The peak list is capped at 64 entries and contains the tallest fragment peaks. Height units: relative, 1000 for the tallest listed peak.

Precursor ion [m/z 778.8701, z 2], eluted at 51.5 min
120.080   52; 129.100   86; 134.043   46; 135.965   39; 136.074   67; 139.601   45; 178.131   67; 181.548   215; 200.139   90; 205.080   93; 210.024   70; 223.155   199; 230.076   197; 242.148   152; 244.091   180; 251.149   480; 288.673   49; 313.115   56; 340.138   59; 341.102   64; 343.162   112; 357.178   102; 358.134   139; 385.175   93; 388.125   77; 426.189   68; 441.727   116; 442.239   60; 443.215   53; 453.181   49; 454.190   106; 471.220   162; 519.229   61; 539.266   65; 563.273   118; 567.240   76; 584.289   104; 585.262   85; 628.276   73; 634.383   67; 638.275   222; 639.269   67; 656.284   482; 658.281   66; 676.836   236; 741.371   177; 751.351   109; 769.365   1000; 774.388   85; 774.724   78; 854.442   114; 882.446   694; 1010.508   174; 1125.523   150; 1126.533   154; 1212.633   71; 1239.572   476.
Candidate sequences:
  HLSC(cam)SALLQDNIAD (high)
Formula: C64H105N19O24S
Explained intensity: 72%
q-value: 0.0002
Source protein: Lysozyme C (LYZ, P61626)
Residues: 96-109
Organism: Homo sapiens
Precursor neutral mass: 1555.726 Da
Marked peaks:
  134.043 y1
  205.080 y2
  223.155 a2
  230.076 internal-DN
  242.148 internal-LQ
  244.091 internal-QD
  251.149 b2
  343.162 internal-DNI
  357.178 internal-LQD
  358.134 internal-QDN
  441.727 b8^2
  471.220 internal-LQDN
  563.273 b10^2
  567.240 b5-H2O
  638.275 b6-H2O
  656.284 b6
  676.836 b12^2
  741.371 a7
  751.351 b7-H2O
  769.365 b7
  882.446 b8
  1010.508 b9
  1125.523 b10
  1126.533 b10 isotope
  1239.572 b11

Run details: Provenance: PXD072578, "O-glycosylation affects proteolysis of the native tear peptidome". The sample material stems from Homo sapiens. The sample: material: tear fluid; extract: endogenous peptides (10 kDa filtrate). Which protease was used? None; the peptides were measured undigested. Run on Orbitrap Eclipse, fragmented with HCD.